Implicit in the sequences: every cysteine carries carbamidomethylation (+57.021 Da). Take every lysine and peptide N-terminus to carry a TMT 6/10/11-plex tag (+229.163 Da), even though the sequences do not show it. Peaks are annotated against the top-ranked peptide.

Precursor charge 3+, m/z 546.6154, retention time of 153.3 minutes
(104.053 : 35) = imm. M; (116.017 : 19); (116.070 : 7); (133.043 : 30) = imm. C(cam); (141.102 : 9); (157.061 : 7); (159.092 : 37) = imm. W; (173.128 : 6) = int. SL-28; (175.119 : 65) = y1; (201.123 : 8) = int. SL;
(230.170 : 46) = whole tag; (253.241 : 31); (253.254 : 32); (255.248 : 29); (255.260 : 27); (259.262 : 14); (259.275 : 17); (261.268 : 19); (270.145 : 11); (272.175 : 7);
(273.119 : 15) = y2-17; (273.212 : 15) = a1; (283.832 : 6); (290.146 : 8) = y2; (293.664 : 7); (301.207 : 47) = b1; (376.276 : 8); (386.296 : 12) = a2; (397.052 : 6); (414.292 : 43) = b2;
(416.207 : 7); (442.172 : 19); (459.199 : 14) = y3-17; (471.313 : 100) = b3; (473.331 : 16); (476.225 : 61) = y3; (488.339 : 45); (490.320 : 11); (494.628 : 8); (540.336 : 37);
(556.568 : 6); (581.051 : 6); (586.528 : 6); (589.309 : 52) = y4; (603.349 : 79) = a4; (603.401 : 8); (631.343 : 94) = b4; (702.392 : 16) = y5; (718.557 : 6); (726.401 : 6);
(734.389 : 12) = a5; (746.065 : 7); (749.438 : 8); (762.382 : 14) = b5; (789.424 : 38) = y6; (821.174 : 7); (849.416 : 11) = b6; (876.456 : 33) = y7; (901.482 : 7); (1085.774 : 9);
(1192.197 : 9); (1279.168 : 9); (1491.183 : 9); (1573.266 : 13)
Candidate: ALGCMSSLIWDR
Reliability: 99%
Next best: nothing close
Modified residues: only the fixed ones
Mass error: -1.5 ppm
Share of listed intensity explained: 63%
Backbone bonds with an ion: 11 of 11
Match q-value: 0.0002
Precursor neutral mass: 1636.824 Da
Stretches of unproven order: none

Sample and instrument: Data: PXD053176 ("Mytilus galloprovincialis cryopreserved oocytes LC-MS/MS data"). Biological source: Mytilus galloprovincialis. Conditions of this sample: material: oocytes; multiplexed conditions: seawater control, DMSO 1.5 M, ethylene glycol 1.5 M, each cryoprotectant with flash freezing or monitored slow freezing; fraction: 7. Cleavage enzyme: trypsin. Spectra were acquired on LTQ Orbitrap Elite.